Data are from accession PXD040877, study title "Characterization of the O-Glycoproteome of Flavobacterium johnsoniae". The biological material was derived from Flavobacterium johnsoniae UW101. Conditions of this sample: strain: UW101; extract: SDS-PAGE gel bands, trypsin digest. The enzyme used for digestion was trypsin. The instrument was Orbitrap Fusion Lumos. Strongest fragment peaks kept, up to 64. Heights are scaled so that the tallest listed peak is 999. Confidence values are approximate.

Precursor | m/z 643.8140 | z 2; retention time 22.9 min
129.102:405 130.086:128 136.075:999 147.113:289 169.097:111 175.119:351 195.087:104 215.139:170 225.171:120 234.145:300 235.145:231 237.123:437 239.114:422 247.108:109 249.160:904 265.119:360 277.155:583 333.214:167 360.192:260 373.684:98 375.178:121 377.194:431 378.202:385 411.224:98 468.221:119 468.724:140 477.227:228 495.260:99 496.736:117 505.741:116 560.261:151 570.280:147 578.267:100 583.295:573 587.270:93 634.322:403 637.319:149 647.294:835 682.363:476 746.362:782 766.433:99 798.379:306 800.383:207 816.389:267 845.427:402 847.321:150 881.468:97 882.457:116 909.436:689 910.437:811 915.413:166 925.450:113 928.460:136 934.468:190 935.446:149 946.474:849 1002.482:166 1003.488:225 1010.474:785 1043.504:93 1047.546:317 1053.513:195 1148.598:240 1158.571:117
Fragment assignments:
y1 +R: 175.119
y4 +TM(+15.99)H: 560.261
y5 +S: 647.294
y6 +V: 746.362
y6^2+: 373.684
y8 +TY: 1010.474
y8^2+: 505.741
y9^2+ +Y: 587.270
b2 +LY: 277.155
b3 +T: 378.202
y5-CH4SO: 583.295
y6-CH4SO: 682.363
y7-CH4SO: 845.427
y8-CH4SO: 946.474
y8-H2O^2+: 496.736
y9-H2O^2+: 578.267
b3-H2O: 360.192
a2: 249.160
imm(Y): 136.075
Candidate: LYTYVSTM(+15.99)HR [99%]
Modifications: oxidation on M8; Calculated monoisotopic mass: 1285.6125 Da; Error: +0.7 ppm; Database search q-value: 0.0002; Measured neutral mass: 1285.613 Da; Order not shown by the fragments: T7-H9